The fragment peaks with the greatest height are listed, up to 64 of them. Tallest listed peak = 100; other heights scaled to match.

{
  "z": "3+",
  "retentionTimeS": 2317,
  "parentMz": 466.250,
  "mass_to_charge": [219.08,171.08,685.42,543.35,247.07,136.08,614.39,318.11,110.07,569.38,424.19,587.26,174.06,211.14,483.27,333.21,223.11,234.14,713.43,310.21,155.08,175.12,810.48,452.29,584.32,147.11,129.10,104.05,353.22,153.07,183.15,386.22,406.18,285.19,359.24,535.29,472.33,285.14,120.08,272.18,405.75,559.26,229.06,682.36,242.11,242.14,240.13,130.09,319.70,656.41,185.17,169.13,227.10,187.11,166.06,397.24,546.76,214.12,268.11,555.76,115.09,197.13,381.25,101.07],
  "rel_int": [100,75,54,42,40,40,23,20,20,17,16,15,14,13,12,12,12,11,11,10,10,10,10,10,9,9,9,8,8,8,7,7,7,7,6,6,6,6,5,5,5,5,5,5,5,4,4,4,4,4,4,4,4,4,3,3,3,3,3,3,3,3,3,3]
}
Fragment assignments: 136.08 [immonium Y], 110.07 [immonium H], 569.38 [y5], 424.19 [b5], 587.26 [b6], 713.43 [y7], 175.12 [y1], 810.48 [y8], 406.18 [b5-H2O], 285.19 [y5²⁺], 359.24 [y3], 472.33 [y4], 405.75 [y8²⁺], 559.26 [a6], 242.11 [PGS internal], 319.70 [y6-H2O²⁺], 656.41 [y6]
Rank 1: HGASAYPGSPLIAR
Chance of being right: 99%
Other candidates: n/a
Modified residues: none
Molecular formula: C62H97N19O18
Explained intensity: 23%
Bonds covered: 8 of 13
Protein's organism: Paracoccus denitrificans
Observed mass: 1395.728 Da
Order not shown by the fragments: H1-A5, I12-A13

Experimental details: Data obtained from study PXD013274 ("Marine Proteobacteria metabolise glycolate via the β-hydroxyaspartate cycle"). Origin (species): Paracoccus denitrificans PD1222. Conditions of this sample: strain: PD1222; material: cells; time: mid-exponential phase; extract: SDS lysate, tryptic peptides (SP3). The digesting enzyme was trypsin. The peptides were measured on Q Exactive.